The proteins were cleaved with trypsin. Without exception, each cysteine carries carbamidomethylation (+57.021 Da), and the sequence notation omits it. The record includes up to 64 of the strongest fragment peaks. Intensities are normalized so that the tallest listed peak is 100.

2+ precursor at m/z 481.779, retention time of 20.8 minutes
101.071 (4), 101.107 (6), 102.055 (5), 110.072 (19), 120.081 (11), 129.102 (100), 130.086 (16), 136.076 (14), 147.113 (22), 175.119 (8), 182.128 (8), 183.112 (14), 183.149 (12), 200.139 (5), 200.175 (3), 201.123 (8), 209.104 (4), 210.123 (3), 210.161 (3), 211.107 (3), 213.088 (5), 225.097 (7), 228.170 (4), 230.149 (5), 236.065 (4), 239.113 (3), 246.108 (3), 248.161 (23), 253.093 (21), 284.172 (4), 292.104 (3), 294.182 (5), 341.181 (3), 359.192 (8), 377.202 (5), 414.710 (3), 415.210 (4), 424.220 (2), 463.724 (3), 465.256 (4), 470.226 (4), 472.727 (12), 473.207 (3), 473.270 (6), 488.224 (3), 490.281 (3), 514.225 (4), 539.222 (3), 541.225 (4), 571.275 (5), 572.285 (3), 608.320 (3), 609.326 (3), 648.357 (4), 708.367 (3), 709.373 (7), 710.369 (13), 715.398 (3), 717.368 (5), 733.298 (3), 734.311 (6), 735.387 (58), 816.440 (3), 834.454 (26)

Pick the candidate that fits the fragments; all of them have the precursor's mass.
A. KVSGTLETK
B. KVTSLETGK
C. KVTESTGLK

Result: A, KVSGTLETK.

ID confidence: confident, 99%
Matched peaks: 101.107 a1+, 102.055 imm E, 129.102 y1-H2O+, 130.086 y1-NH3+, 147.113 y1+, 200.175 a2+, 210.161 b2-H2O+, 228.170 b2+, 230.149 y2-H2O+, 246.108 int(SGT), 248.161 y2+, 359.192 y3-H2O+, 377.202 y3+, 473.270 b5+, 490.281 y4+, 648.357 y6+, 715.398 b7+, 717.368 y7-H2O+, 735.387 y7+, 816.440 b8+, 834.454 y8+